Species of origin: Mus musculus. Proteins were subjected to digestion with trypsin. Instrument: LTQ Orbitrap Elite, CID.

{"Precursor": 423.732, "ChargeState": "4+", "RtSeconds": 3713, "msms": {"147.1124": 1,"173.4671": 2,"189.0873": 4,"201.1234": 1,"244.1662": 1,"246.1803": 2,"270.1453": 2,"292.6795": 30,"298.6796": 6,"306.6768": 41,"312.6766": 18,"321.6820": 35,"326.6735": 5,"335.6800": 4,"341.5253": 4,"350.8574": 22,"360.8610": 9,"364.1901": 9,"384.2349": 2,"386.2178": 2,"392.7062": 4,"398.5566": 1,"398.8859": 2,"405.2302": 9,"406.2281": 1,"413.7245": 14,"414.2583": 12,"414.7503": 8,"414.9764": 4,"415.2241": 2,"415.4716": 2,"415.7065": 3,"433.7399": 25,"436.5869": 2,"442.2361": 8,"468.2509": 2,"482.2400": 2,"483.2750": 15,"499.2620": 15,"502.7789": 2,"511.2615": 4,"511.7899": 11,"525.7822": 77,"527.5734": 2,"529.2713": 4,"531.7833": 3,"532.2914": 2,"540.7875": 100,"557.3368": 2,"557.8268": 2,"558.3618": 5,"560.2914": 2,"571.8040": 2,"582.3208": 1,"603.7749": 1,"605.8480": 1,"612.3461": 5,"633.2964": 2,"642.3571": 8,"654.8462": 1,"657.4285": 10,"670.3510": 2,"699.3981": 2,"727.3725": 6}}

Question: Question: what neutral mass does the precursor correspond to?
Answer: 1690.899 Da, calculated as (m/z − 1.00728) × 4.

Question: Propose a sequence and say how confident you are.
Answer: RVQDIDVGPTHVVEK
How sure: confident

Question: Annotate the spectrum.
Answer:
147.1124 → y(1)
306.6768 → b(5) 2+
360.8610 → y(10) 3+
364.1901 → b(6) 2+
384.2349 → b(3)
398.5566 → y(11) 3+
405.2302 → y(7) 2+
413.7245 → b(7) 2+
433.7399 → y(8) 2+
442.2361 → b(8) 2+
482.2400 → b(4)-NH3
483.2750 → y(9) 2+
499.2620 → b(4)
531.7833 → y(10)-H2O 2+
540.7875 → y(10) 2+
612.3461 → b(5)
654.8462 → y(12) 2+
727.3725 → b(6)

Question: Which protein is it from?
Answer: Vacuolar protein sorting 13D (Vps13d, B1ART2), residues 838 to 852.

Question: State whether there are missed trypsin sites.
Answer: Uncut after R1; total 1.